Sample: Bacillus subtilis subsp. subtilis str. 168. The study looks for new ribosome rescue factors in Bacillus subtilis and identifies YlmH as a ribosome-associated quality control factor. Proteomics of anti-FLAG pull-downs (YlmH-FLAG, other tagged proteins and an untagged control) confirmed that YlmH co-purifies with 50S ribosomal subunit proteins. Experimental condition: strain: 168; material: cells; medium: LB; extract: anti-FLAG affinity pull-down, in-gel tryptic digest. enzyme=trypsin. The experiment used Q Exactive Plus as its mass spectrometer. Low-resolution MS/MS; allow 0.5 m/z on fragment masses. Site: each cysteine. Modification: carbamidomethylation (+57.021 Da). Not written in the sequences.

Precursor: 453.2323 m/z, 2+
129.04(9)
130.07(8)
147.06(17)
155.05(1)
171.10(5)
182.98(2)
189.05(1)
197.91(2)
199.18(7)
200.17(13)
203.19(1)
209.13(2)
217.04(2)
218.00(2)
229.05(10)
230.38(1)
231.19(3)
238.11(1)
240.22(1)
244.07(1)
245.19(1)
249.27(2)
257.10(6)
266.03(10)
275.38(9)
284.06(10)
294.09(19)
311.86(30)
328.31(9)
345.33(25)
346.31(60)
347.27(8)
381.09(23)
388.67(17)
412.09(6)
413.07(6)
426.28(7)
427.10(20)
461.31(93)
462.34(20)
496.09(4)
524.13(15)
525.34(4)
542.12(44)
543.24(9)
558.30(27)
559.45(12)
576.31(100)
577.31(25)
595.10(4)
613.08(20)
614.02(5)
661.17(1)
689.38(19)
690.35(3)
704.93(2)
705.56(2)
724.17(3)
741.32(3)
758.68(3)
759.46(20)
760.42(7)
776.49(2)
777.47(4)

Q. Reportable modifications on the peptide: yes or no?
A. Modifications to report: none.

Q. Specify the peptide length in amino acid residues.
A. The peptide has 8 residues.

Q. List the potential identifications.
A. ESIDDAKK [99%]

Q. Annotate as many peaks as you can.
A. 129.04 y1-H2O; 147.06 y1; 199.18 b2-H2O; 231.19 y4++; 275.38 y2; 328.31 y3-H2O; 345.33 y6++; 346.31 y3; 388.67 y7++; 461.31 y4; 462.34 y4 isotope; 558.30 y5-H2O; 559.45 y5-H2O isotope; 576.31 y5; 577.31 y5 isotope; 689.38 y6; 690.35 y6 isotope; 741.32 b7-H2O; 759.46 b7 or y7-NH3

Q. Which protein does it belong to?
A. Uncharacterized RNA methyltransferase YfjO (yfjO, O31545), residues 350 to 357.

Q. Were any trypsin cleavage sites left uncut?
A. Missed cleavage count: 1; located after K7.

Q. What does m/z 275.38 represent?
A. mz=275.38; ion=y2; description=the last 2 residues (KK), charge 1+

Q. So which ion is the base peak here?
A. The peak at m/z 576.31 belongs to y5, i.e. the last 5 residues (DDAKK), charge 1+.